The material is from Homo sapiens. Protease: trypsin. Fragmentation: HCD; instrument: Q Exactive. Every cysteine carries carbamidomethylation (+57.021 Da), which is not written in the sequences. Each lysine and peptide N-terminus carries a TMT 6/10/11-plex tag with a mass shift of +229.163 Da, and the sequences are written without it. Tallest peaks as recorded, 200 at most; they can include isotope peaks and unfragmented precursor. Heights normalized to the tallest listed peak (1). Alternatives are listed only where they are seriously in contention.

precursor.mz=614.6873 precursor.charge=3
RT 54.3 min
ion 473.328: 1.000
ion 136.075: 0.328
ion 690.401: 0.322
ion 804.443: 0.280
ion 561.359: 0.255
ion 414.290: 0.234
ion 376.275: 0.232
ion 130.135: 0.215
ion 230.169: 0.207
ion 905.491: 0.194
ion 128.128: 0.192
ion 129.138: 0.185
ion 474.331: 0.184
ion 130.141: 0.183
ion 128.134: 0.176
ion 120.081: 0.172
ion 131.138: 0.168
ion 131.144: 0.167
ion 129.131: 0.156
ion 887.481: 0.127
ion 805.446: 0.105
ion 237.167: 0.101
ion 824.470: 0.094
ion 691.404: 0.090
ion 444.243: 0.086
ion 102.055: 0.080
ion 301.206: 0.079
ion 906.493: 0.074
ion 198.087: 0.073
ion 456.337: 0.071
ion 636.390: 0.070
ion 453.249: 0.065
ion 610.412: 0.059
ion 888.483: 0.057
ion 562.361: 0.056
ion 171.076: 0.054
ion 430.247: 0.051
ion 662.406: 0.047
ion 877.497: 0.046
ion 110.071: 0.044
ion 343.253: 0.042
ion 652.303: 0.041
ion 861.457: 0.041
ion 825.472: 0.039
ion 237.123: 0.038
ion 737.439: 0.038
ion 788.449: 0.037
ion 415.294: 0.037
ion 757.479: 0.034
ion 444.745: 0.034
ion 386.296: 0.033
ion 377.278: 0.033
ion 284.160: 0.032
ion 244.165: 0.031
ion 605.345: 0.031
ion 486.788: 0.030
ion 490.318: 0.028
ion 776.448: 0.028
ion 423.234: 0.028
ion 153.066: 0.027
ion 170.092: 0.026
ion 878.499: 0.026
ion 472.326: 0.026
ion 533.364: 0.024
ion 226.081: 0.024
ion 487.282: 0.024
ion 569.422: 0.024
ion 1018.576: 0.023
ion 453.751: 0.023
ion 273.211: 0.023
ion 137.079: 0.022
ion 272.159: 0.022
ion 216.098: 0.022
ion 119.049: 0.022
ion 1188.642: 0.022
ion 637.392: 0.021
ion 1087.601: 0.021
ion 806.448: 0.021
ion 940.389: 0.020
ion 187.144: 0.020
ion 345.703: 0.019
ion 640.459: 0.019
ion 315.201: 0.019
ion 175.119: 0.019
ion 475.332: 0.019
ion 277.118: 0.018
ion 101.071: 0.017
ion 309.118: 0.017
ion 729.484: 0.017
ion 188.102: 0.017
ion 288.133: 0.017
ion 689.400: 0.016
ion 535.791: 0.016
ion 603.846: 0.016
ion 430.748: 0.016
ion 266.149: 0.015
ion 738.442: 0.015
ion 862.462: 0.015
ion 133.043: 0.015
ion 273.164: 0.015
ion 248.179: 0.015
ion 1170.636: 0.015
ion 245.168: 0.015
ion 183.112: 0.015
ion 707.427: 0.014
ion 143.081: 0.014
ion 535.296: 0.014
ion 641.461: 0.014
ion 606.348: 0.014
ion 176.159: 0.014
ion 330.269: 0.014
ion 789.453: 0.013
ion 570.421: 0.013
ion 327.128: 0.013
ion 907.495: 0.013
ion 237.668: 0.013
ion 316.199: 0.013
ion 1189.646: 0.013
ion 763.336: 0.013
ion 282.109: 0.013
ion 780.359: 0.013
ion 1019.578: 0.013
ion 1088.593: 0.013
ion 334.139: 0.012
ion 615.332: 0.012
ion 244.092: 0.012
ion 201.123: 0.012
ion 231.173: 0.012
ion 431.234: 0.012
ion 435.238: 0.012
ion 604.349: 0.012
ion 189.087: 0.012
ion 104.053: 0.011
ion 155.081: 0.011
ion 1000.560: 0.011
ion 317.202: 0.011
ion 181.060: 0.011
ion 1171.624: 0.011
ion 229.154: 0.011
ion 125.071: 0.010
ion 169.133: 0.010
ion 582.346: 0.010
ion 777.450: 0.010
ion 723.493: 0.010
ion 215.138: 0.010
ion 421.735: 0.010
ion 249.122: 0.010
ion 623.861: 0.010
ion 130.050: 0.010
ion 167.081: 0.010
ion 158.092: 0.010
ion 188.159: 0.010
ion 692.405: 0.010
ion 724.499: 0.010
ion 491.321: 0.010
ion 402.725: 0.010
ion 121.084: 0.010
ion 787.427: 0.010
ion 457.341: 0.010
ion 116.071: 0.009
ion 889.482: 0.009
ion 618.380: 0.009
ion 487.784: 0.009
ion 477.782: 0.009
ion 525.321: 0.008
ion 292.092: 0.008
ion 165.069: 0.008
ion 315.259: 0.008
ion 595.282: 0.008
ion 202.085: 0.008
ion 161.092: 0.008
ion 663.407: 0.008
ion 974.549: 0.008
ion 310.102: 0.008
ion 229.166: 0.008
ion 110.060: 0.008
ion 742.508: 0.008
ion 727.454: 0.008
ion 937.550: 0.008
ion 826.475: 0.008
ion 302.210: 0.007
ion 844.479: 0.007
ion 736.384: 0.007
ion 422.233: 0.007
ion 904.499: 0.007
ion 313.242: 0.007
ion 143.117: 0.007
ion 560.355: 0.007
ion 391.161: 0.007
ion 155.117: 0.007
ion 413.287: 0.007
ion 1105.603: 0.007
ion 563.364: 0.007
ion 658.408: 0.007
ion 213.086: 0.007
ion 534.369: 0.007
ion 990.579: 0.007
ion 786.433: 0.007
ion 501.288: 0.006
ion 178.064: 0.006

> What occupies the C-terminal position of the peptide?
Lysine, K.

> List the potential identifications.
AIFENTLSTYPK [99%]

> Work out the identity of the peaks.
immonium E 102.055
immonium F 120.081
immonium F isotope 121.084
reporter 128.128
reporter 128.134
reporter 129.131
reporter 129.138
reporter 130.135
reporter 130.141
reporter 131.138
reporter 131.144
immonium Y 136.075
immonium Y isotope 137.079
internal-ST-CO 161.092
internal-ST-H2O 171.076
internal-LS-H2O 183.112
internal-TL-CO 187.144
internal-NT-CO 188.102
internal-ST 189.087
internal-NT-H2O 198.087
internal-LS 201.123
internal-TL 215.138
internal-NT 216.098
internal-EN-H2O 226.081
tag ion 230.169
tag ion isotope 231.173
y2^2 237.167
y2^2 isotope 237.668
internal-EN 244.092
internal-FE-CO 249.122
a1 273.211
internal-FE 277.118
b1 301.206
b1 isotope 302.210
y1 376.275
y1 isotope 377.278
a2 386.296
internal-FEN 391.161
b2 414.290
b2 isotope 415.294
y2 473.328
y2 isotope 474.331
y2 2nd isotope 475.332
a3 533.364
a3 isotope 534.369
b3 561.359
b3 isotope 562.361
b3 2nd isotope 563.364
y3-H2O 618.380
y3 636.390
y3 isotope 637.392
a4 662.406
a4 isotope 663.407
b4 690.401
b4 isotope 691.404
b4 2nd isotope 692.405
y4 737.439
y4 isotope 738.442
a5 776.448
a5 isotope 777.450
b5-H2O 786.433
b5 804.443
b5 isotope 805.446
b5 2nd isotope 806.448
y5 824.470
y5 isotope 825.472
y5 2nd isotope 826.475
a6 877.497
a6 isotope 878.499
b6-H2O 887.481
b6-H2O isotope 888.483
b6-H2O 2nd isotope 889.482
b6 905.491
b6 isotope 906.493
b6 2nd isotope 907.495
y6 937.550
a7 990.579
b7-H2O 1000.560
b7 1018.576
b7 isotope 1019.578
b8-H2O 1087.601
b8 1105.603
b9-H2O 1188.642
b9-H2O isotope 1189.646
Probably mixed in: IIPGFM[+15.9949]CQGGDFTR, 3+, precursor 615.31. Ions: y1 175.119, y3 423.234, b2 456.337, y5 595.282, b4 610.412, y6 652.303, b5 757.479, y7 780.359, y8 940.389